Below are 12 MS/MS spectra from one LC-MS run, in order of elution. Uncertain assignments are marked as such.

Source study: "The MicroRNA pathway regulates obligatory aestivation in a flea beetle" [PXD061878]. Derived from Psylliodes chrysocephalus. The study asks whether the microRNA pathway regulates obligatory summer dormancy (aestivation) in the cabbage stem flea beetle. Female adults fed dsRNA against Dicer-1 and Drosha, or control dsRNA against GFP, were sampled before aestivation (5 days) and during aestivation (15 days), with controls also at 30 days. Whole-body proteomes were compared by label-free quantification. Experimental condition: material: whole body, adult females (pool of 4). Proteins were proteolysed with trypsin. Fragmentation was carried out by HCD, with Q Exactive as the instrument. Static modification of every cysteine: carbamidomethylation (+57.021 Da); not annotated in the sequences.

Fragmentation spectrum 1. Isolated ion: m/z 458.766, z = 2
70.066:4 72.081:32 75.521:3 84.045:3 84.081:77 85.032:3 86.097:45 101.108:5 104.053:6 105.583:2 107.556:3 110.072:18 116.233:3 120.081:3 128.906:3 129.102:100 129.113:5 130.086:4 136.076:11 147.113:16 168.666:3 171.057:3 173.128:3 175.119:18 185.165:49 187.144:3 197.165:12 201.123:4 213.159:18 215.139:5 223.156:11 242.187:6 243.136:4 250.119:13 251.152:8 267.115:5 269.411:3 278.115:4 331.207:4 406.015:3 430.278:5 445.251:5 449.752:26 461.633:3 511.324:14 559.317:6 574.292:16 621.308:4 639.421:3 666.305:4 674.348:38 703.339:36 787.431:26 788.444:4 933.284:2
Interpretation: KLDEVVGR selected as M+1
Conf.: probable
Not ruled out: n/a
Monoisotopic mass: 914.5185 Da
Backbone bonds with an ion: 6 of 7
Protein: Reverse transcriptase domain-containing protein (PSYICH_LOCUS11509, A0A9P0D5U8)
Neutral mass: 915.517 Da (M+1 peak)
Annotated peaks: 175.119 = y1+; 331.207 = y3+; 430.278 = y4+; 559.317 = y5+; 674.348 = y6+; 787.431 = y7+; 242.187 = b2+; 101.108 = a1+; 449.752 = precursor-NH3++; 72.081 = imm. V; 84.045 = imm. E-H2O; 84.081 = imm. K-NH3; 86.097 = imm. L/I; 129.113 = imm. R

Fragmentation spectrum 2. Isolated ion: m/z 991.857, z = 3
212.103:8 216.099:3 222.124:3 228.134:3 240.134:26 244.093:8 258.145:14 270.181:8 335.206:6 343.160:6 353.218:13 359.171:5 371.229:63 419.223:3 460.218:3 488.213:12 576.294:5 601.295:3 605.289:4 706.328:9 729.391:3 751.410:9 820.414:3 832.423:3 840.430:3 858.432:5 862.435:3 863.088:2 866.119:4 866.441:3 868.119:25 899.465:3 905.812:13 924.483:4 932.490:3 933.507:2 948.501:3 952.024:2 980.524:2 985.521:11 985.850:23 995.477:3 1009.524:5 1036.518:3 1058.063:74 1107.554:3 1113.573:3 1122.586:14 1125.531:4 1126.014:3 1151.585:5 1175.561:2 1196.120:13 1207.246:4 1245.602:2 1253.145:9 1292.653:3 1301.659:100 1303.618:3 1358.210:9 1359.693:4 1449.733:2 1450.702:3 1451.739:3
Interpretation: EKLPNFEPGLAILQVGDREDSNVYIR selected as M+1
Conf.: secure
Not ruled out: n/a
Monoisotopic mass: 2971.5403 Da
Backbone bonds with an ion: 13 of 25
Protein: C-1-tetrahydrofolate synthase, cytoplasmic (PSYICH_LOCUS15104, A0A9P0GLG2)
Neutral mass: 2972.549 Da (M+1 peak)
Annotated peaks: 751.410 = y6+; 866.441 = y7+; 995.477 = y8+; 1151.585 = y9+; 576.294 = y9++; 832.423 = y14++; 924.483 = y16++; 1058.063 = y19++; 1122.586 = y20++; 1196.120 = y21++; 1253.145 = y22++; 1301.659 = y23++; 868.119 = y23+++; 1358.210 = y24++; 905.812 = y24+++; 948.501 = y25+++; 258.145 = b2+; 371.229 = b3+; 729.391 = b6+; 858.432 = b7+; 1113.573 = y20-H2O++; 1292.653 = y23-H2O++; 240.134 = b2-H2O+; 353.218 = b3-H2O+; 840.430 = b7-H2O+; 985.521 = precursor-H2O+++; 985.850 = precursor-NH3+++; 212.103 = int(PN); 228.134 = int(QV); 359.171 = int(PNF); 488.213 = int(PNFE)

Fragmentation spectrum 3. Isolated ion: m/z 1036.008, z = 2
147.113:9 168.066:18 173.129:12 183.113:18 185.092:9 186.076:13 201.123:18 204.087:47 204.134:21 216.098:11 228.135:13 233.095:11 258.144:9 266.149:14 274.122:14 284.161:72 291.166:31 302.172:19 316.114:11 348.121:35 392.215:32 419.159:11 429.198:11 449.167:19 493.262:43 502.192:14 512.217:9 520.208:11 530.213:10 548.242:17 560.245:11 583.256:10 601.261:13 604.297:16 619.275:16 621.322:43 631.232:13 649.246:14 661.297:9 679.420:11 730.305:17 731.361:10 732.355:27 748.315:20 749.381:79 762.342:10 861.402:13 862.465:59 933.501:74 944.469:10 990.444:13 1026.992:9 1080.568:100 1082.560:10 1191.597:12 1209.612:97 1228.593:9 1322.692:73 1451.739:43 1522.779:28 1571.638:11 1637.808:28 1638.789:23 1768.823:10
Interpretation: VTTMDAELEFAIQQTTSGK selected as M+1
Conf.: secure
Not ruled out: n/a
Monoisotopic mass: 2068.9987 Da
Backbone bonds with an ion: 17 of 18
Protein: Moesin/ezrin/radixin homolog 1 (PSYICH_LOCUS7310, A0A9P0GAJ8)
Neutral mass: 2070.001 Da (M+1 peak)
Annotated peaks: 147.113 = y1+; 204.134 = y2+; 291.166 = y3+; 392.215 = y4+; 493.262 = y5+; 621.322 = y6+; 749.381 = y7+; 862.465 = y8+; 933.501 = y9+; 1080.568 = y10+; 1209.612 = y11+; 1322.692 = y12+; 1451.739 = y13+; 1522.779 = y14+; 1637.808 = y15+; 201.123 = b2+; 302.172 = b3+; 548.242 = b5+; 619.275 = b6+; 748.315 = b7+; 861.402 = b8+; 990.444 = b9+; 604.297 = y6-NH3+; 731.361 = y7-H2O+; 732.355 = y7-NH3+; 1191.597 = y11-H2O+; 183.113 = b2-H2O+; 284.161 = b3-H2O+; 601.261 = b6-H2O+; 730.305 = b7-H2O+; 173.129 = a2+; 1026.992 = precursor-NH3++; 233.095 = int(TM); 316.114 = int(DAE); 348.121 = int(TMD); 419.159 = int(TMDA); 429.198 = int(DAEL); 449.167 = int(TTMD)

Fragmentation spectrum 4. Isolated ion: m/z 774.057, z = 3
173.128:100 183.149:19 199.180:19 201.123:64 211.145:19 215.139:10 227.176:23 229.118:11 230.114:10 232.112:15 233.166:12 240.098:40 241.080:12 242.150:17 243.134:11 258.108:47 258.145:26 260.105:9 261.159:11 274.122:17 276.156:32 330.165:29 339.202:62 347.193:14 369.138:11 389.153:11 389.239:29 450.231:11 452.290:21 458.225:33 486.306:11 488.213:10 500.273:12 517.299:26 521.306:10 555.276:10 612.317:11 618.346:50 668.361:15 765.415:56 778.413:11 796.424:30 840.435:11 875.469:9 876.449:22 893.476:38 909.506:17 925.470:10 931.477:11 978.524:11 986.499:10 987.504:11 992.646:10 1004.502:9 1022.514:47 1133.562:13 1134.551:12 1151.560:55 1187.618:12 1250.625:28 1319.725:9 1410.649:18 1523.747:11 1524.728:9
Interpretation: SIEQPLQLCVEEQFTQIEK selected as M+1
Conf.: secure
Not ruled out: n/a
Monoisotopic mass: 2318.1464 Da
Backbone bonds with an ion: 16 of 18
Neutral mass: 2319.149 Da (M+1 peak)
Annotated peaks: 276.156 = y2+; 389.239 = y3+; 517.299 = y4+; 618.346 = y5+; 765.415 = y6+; 893.476 = y7+; 1022.514 = y8+; 1151.560 = y9+; 1250.625 = y10+; 1410.649 = y11+; 1523.747 = y12+; 931.477 = y15++; 201.123 = b2+; 330.165 = b3+; 458.225 = b4+; 555.276 = b5+; 668.361 = b6+; 796.424 = b7+; 909.506 = b8+; 258.145 = y2-H2O+; 500.273 = y4-NH3+; 875.469 = y7-H2O+; 876.449 = y7-NH3+; 1004.502 = y8-H2O+; 1133.562 = y9-H2O+; 986.499 = y16-H2O++; 778.413 = b7-H2O+; 173.128 = a2+; 183.149 = int(PL-CO); 211.145 = int(PL); 215.139 = int(IE-CO); 229.118 = int(VE); 230.114 = int(TQ); 232.112 = int(CV-CO); 240.098 = int(EQ-H2O); 242.150 = int(LQ); 243.134 = int(IE); 258.108 = int(EQ); 260.105 = int(CV); 274.122 = int(LC); 339.202 = int(QPL); 452.290 = int(PLQL); 612.317 = int(PLQLC)

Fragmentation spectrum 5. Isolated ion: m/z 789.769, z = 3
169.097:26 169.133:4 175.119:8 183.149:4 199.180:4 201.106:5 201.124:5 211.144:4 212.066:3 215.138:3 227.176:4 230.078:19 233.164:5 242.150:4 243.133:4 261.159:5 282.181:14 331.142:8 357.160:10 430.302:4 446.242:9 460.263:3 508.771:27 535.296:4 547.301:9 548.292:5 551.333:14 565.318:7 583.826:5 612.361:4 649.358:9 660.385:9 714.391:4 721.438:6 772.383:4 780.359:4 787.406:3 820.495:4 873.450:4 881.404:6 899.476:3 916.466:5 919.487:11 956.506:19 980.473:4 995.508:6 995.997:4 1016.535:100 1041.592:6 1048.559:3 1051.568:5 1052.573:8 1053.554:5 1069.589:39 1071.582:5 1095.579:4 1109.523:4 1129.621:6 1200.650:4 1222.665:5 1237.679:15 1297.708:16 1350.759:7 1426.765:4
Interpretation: KIELQTADGLPALPMQISWVR selected as M+1
Conf.: secure
Not ruled out: n/a
Monoisotopic mass: 2365.2828 Da
Backbone bonds with an ion: 12 of 20
Protein: RAVE complex protein Rav1 C-terminal domain-containing protein (PSYICH_LOCUS7139, A0A9P0CXE4)
Neutral mass: 2366.285 Da (M+1 peak)
Annotated peaks: 175.119 = y1+; 460.263 = y3+; 547.301 = y4+; 660.385 = y5+; 919.487 = y7+; 1016.535 = y8+; 508.771 = y8++; 1129.621 = y9+; 565.318 = y9++; 1200.650 = y10+; 1297.708 = y11+; 649.358 = y11++; 612.361 = b5+; 899.476 = b8+; 956.506 = b9+; 1069.589 = b10+; 535.296 = b10++; 583.826 = b11++; 1237.679 = b12+; 1350.759 = b13+; 1051.568 = b10-H2O+; 1052.573 = b10-NH3+; 1041.592 = a10+; 169.097 = int(PA); 183.149 = int(LP-CO); 201.124 = int(IS); 211.144 = int(LP); 215.138 = int(IE-CO); 242.150 = int(LQ); 243.133 = int(IE); 282.181 = int(LPA); 357.160 = int(PMQ)

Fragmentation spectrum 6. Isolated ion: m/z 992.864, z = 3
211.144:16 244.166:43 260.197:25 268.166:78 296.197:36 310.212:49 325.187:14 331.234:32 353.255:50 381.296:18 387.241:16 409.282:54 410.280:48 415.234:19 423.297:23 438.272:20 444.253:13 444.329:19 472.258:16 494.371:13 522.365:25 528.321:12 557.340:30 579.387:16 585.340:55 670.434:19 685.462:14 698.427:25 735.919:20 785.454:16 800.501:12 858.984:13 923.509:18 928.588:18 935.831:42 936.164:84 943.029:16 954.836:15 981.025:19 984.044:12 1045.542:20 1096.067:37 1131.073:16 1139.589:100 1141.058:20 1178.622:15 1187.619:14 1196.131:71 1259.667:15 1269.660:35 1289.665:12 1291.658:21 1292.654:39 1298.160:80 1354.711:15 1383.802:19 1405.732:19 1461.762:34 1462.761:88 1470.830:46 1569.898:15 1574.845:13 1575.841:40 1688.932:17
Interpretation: LGPLGFLSTEDEFVSGNNGIKDQILALK selected as M+1
Conf.: secure
Not ruled out: n/a
Monoisotopic mass: 2974.5652 Da
Backbone bonds with an ion: 19 of 27
Protein: Carboxylic ester hydrolase (PSYICH_LOCUS2120, A0A9P0CIA8)
Neutral mass: 2975.570 Da (M+1 peak)
Annotated peaks: 260.197 = y2+; 331.234 = y3+; 685.462 = y6+; 928.588 = y8+; 1383.802 = y13+; 1470.830 = y14+; 735.919 = y14++; 1569.898 = y15+; 858.984 = y16++; 923.509 = y17++; 981.025 = y18++; 1045.542 = y19++; 1096.067 = y20++; 1139.589 = y21++; 1196.131 = y22++; 1269.660 = y23++; 1298.160 = y24++; 1354.711 = y25++; 935.831 = y26+++; 954.836 = y27+++; 268.166 = b3+; 438.272 = b5+; 585.340 = b6+; 698.427 = b7+; 785.454 = b8+; 1131.073 = y21-NH3++; 1187.619 = y22-NH3++; 1289.665 = y24-NH3++; 410.280 = a5+; 670.434 = a7+; 211.144 = int(PL); 325.187 = int(GPLG); 415.234 = int(PLGF); 528.321 = int(PLGFL); 936.164 = y26+++ M+1

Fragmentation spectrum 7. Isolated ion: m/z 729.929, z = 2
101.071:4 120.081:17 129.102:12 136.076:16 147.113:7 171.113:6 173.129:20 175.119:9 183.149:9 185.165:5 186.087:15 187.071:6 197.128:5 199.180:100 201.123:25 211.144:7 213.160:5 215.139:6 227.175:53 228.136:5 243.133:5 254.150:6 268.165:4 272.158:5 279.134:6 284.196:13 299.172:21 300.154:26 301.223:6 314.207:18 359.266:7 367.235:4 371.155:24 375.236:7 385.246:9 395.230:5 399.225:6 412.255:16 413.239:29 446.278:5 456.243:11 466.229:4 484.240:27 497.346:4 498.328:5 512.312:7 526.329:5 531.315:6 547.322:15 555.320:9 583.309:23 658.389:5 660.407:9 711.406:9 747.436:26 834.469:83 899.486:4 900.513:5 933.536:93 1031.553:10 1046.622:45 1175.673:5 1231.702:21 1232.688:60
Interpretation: LIGQ[Deamidated]IVSSITASLR
Conf.: secure
Not ruled out: n/a
Monoisotopic mass: 1457.8453 Da
Backbone bonds with an ion: 11 of 13
Protein: Tubulin alpha chain (PSYICH_LOCUS8490, A0A9P0CXL6)
Neutral mass: 1457.843 Da
Annotated peaks: 175.119 = y1+; 375.236 = y3+; 446.278 = y4+; 547.322 = y5+; 660.407 = y6+; 747.436 = y7+; 834.469 = y8+; 933.536 = y9+; 1046.622 = y10+; 1175.673 = y11+; 1232.688 = y12+; 227.175 = b2+; 284.196 = b3+; 413.239 = b4+; 526.329 = b5+; 395.230 = b4-H2O+; 199.180 = a2+; 385.246 = a4+; 498.328 = a5+; 171.113 = int(IG); 173.129 = int(SI-CO); 185.165 = int(IV-CO); 187.071 = int(GQ[Deamidated]); 197.128 = int(IT-H2O); 201.123 = int(SI); 213.160 = int(IV); 215.139 = int(IT); 243.133 = int(Q[Deamidated]I); 300.154 = int(IGQ[Deamidated]); 399.225 = int(GQ[Deamidated]IV)

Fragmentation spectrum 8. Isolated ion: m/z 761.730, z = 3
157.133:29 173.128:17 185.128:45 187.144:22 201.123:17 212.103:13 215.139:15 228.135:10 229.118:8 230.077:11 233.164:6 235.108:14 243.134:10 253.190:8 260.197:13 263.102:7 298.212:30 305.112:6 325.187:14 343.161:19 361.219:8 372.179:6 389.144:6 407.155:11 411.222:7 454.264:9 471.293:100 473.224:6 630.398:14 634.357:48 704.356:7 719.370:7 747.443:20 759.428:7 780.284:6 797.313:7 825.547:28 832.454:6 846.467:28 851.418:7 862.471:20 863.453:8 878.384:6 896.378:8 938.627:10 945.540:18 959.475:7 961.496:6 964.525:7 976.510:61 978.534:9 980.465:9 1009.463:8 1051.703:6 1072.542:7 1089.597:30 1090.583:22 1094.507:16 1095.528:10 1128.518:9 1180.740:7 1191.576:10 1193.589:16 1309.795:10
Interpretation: ALIFGSDFQN[Deamidated]VINDIYPNLK selected as M+1
Conf.: uncertain
Not ruled out: ALIFGSDFQ[Deamidated]NVINDIYPNLK selected as M+1 [outside chance]
Protein: Very long-chain fatty acid transport protein (PSYICH_LOCUS1452, A0A9P0G527)
Neutral mass: 2282.168 Da (M+1 peak)
Annotated peaks (first sequence): 260.197 = y2+; 471.293 = y4+; 634.357 = y5+; 747.443 = y6+; 862.471 = y7+; 976.510 = y8+; 1089.597 = y9+; 185.128 = b2+; 298.212 = b3+; 704.356 = b7+; 1094.507 = b10+; 1193.589 = b11+; 454.264 = y4-NH3+; 959.475 = y8-NH3+; 157.133 = a2+; 201.123 = int(DI-CO); 212.103 = int(PN); 228.135 = int(IN); 229.118 = int(DI); 230.077 = int(ND); 235.108 = int(DF-CO); 263.102 = int(DF); 325.187 = int(PNL); 343.161 = int(QN[Deamidated]V); 407.155 = int(FGSD)

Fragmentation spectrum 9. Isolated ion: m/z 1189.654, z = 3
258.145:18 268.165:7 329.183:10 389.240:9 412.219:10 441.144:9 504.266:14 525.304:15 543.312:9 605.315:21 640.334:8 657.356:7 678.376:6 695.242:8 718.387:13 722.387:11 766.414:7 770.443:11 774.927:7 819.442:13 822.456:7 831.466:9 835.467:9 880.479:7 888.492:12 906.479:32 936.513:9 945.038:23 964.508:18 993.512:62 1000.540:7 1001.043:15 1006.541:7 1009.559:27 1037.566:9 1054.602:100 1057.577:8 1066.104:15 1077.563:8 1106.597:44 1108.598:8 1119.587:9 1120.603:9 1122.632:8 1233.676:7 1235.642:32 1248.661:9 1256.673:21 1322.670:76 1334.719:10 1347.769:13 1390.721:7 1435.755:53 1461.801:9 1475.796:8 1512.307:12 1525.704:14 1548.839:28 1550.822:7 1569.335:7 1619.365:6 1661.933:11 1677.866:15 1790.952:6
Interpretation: TGVATLNLQRPPVNSLNLEILSEISSTLTDLEK selected as M+1
Conf.: secure
Not ruled out: n/a
Monoisotopic mass: 3564.9251 Da
Backbone bonds with an ion: 25 of 32
Protein: Enoyl-CoA delta isomerase 1, mitochondrial (PSYICH_LOCUS3937, A0A9P0CJ71)
Neutral mass: 3565.940 Da (M+1 peak)
Annotated peaks: 389.240 = y3+; 504.266 = y4+; 605.315 = y5+; 718.387 = y6+; 819.442 = y7+; 906.479 = y8+; 993.512 = y9+; 1106.597 = y10+; 1235.642 = y11+; 1322.670 = y12+; 1435.755 = y13+; 1677.866 = y15+; 1790.952 = y16+; 1256.673 = y23++; 1334.719 = y24++; 1512.307 = y27++; 1619.365 = y29++; 258.145 = b3+; 329.183 = b4+; 543.312 = b6+; 657.356 = b7+; 770.443 = b8+; 1054.602 = b10+; 1347.769 = b13+; 1461.801 = b14+; 1548.839 = b15+; 774.927 = b15++; 1661.933 = b16+; 831.466 = b16++; 888.492 = b17++; 945.038 = b18++; 1009.559 = b19++; 1066.104 = b20++; 1122.632 = b21++; 412.219 = b5-H2O+; 525.304 = b6-H2O+; 640.334 = b7-NH3+; 880.479 = b9-H2O+; 1037.566 = b10-NH3+; 766.414 = b15-NH3++; 822.456 = b16-H2O++; 936.513 = b18-NH3++; 1000.540 = b19-H2O++; 1001.043 = b19-NH3++; 1057.577 = b20-NH3++

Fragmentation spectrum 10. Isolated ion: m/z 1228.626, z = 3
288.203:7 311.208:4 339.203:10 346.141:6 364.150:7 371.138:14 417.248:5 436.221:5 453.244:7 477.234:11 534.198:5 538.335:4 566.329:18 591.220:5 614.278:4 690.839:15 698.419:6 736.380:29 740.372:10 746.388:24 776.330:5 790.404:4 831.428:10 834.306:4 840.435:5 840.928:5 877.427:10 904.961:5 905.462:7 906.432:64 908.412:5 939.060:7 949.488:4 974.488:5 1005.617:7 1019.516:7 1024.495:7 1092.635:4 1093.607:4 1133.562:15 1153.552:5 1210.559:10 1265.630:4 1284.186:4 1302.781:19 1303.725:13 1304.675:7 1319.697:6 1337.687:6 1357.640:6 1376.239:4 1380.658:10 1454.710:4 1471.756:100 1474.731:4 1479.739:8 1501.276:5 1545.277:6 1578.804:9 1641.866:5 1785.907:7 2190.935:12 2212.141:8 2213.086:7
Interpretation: DTFLKPDFTSLDVVTFAGSGIPAGINIPNYDEIR selected as M+1
Conf.: probable
Not ruled out: n/a
Monoisotopic mass: 3681.8566 Da
Backbone bonds with an ion: 15 of 33
Protein: Dipeptidyl peptidase 3 (PSYICH_LOCUS7963, A0A9P0CVY9)
Neutral mass: 3682.856 Da (M+1 peak)
Annotated peaks: 288.203 = y2+; 417.248 = y3+; 906.432 = y7+; 1019.516 = y8+; 1133.562 = y9+; 1471.756 = y13+; 736.380 = y13++; 1641.866 = y15+; 1785.907 = y17+; 364.150 = b3+; 477.234 = b4+; 1265.630 = b11+; 1380.658 = b12+; 690.839 = b12++; 1479.739 = b13+; 740.372 = b13++; 1578.804 = b14+; 840.435 = b15++; 949.488 = b17++; 2212.141 = b21+; 346.141 = b3-H2O+; 831.428 = b15-H2O++; 904.961 = b16-H2O++; 905.462 = b16-NH3++; 339.203 = int(GIPA); 453.244 = int(PAGIN); 566.329 = int(PAGINI)

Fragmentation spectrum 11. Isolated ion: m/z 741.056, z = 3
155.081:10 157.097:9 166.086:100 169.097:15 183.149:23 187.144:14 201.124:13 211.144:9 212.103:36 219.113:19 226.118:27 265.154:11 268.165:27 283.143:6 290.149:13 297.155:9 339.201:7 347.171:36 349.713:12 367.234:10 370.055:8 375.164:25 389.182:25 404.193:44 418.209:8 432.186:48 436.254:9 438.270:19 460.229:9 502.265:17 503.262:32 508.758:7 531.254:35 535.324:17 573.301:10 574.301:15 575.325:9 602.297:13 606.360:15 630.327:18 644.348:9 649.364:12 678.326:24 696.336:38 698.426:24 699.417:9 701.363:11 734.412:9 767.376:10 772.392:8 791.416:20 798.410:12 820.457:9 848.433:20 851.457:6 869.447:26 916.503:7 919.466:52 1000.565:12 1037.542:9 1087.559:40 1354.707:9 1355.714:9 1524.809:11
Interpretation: FAAPQYLGAPAPLGVAPGGYGVF selected as M+1
Conf.: secure
Not ruled out: n/a
Monoisotopic mass: 2219.1415 Da
Backbone bonds with an ion: 12 of 22
Protein: Larval cuticle protein A2B (PSYICH_LOCUS9737, A0A9P0D0L5)
Neutral mass: 2220.146 Da (M+1 peak)
Annotated peaks: 166.086 = y1+; 265.154 = y2+; 696.336 = y7+; 767.376 = y8+; 219.113 = b2+; 290.149 = b3+; 678.326 = b6+; 791.416 = b7+; 848.433 = b8+; 919.466 = b9+; 1087.559 = b11+; 1354.707 = b14+; 1524.809 = b16+; 212.103 = int(PGG); 226.118 = int(GAP); 268.165 = int(PLG); 297.155 = int(APQ); 339.201 = int(LGAP); 367.234 = int(PLGV); 375.164 = int(PGGY); 389.182 = int(PQY); 432.186 = int(PGGYG); 436.254 = int(PAPLG); 438.270 = int(PLGVA); 502.265 = int(PQYL); 531.254 = int(PGGYGV); 535.324 = int(PAPLGV); 630.327 = int(PQYLGA); 1355.714 = b14+ M+1

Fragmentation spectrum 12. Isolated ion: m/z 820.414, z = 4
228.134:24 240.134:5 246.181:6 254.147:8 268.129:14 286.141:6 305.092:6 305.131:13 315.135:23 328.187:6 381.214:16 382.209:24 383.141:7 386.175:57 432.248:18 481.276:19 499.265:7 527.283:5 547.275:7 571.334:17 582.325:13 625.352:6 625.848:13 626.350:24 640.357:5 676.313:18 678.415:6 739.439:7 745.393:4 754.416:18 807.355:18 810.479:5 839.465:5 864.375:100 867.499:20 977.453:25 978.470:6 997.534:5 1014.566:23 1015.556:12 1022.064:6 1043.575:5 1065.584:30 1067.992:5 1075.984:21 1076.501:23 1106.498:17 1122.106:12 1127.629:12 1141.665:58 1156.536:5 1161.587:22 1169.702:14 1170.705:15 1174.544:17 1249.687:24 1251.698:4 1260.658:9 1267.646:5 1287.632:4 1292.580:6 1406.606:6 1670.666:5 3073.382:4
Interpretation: VDALNILAGFLPGVQVTYNGEEIGMEDGEVK selected as M+1
Conf.: secure
Not ruled out: n/a
Monoisotopic mass: 3276.6224 Da
Backbone bonds with an ion: 17 of 30
Protein: alpha-glucosidase (PSYICH_LOCUS1132, A0A9P0G5P4)
Neutral mass: 3277.627 Da (M+1 peak)
Annotated peaks: 246.181 = y2+; 432.248 = y4+; 547.275 = y5+; 676.313 = y6+; 807.355 = y7+; 864.375 = y8+; 977.453 = y9+; 1106.498 = y10+; 1292.580 = y12+; 1406.606 = y13+; 1075.984 = y20++; 286.141 = b3+; 626.350 = b6+; 739.439 = b7+; 810.479 = b8+; 867.499 = b9+; 1014.566 = b10+; 1127.629 = b11+; 268.129 = b3-H2O+; 381.214 = b4-H2O+; 997.534 = b10-NH3+; 382.209 = int(PGVQ); 481.276 = int(PGVQV); 582.325 = int(PGVQVT)